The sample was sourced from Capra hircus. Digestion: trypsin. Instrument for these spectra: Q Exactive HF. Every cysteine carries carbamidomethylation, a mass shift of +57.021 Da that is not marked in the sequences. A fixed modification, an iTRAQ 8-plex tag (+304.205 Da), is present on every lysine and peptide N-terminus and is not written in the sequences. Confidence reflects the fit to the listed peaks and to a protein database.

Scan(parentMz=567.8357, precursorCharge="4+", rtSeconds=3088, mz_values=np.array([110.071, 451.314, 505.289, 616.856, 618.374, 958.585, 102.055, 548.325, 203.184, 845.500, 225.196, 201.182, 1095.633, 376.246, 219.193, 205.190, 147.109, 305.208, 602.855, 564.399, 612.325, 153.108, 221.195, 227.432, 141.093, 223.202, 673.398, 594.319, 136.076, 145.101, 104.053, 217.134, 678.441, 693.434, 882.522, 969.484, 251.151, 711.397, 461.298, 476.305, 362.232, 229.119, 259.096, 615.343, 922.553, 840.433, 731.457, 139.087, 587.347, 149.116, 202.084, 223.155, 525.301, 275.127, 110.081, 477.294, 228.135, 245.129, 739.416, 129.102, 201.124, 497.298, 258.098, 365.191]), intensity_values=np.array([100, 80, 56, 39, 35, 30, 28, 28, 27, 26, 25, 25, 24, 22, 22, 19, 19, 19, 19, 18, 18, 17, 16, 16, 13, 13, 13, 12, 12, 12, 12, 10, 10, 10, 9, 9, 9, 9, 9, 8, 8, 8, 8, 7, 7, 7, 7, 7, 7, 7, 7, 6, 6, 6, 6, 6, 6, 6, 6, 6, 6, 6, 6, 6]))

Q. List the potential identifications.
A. AELINIHHLMVELK
Probability correct: 99%

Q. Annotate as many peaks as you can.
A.
ion	m/z
immonium E	102.06
immonium M	104.05
immonium H	110.07
internal LM-CO	217.13
internal IH-CO	223.16
internal IN	228.14
internal LM	245.13
internal IH	251.15
intact tag	305.21
internal NIH	365.19
b_1	376.25
y_1	451.31
a_2	477.29
b_2	505.29
b_7^2+	548.33
y_2	564.40
y_7^2+	587.35
b_8^2+	616.86
b_3	618.37
b_9^2+	673.40
y_3	693.43
b_4	731.46
b_5	845.50
y_12^2+	882.52
b_6	958.59
b_7	1095.63
Probably mixed in: GYSVEEVSNLVKPFGGLK, charge 5, m/z 567.93; its peaks: b_3 612.33, y_4 678.44, b_4 711.40, b_5 840.43